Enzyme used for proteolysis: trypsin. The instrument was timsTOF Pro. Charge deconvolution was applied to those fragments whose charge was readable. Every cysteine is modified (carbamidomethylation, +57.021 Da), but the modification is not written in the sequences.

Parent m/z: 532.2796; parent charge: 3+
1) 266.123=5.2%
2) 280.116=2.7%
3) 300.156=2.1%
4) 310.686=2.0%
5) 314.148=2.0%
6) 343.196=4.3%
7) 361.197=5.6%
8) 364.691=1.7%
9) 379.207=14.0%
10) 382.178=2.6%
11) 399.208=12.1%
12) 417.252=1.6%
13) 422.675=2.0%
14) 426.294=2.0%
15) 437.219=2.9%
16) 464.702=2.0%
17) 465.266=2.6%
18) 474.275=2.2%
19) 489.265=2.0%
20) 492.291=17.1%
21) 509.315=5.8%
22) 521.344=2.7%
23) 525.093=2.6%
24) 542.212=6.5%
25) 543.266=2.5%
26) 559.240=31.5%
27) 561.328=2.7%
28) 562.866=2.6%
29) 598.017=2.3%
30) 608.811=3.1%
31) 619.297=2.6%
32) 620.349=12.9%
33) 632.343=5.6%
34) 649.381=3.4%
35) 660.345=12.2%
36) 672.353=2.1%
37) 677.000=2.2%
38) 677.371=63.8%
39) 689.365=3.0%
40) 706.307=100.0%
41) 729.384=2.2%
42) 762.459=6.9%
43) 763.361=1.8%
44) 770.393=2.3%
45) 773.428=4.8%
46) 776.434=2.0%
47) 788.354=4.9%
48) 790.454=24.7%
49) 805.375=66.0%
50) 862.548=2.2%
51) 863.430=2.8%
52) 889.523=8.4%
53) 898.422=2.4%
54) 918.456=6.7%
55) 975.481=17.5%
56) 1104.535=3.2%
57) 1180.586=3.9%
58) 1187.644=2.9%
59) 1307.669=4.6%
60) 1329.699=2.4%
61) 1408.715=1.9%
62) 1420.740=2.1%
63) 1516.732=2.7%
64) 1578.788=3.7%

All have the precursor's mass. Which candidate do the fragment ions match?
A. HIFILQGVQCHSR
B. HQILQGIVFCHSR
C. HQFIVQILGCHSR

Answer B: HQILQGIVFCHSR.

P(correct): 0.99
Explained peaks:
- 266.123: b2
- 361.197: b3-H2O
- 379.207: b3
- 382.178: y3-NH3
- 399.208: y3
- 474.275: b4-H2O
- 492.291: b4
- 542.212: y4-NH3
- 543.266: y9-H2O^2
- 559.240: y4
- 608.811: y10^2
- 620.349: b5
- 660.345: b6-NH3
- 677.371: b6
- 706.307: y5
- 729.384: y12^2
- 762.459: a7
- 773.428: b7-NH3
- 788.354: y6-NH3
- 790.454: b7
- 805.375: y6
- 889.523: b8
- 918.456: y7
- 975.481: y8
- 1329.699: y11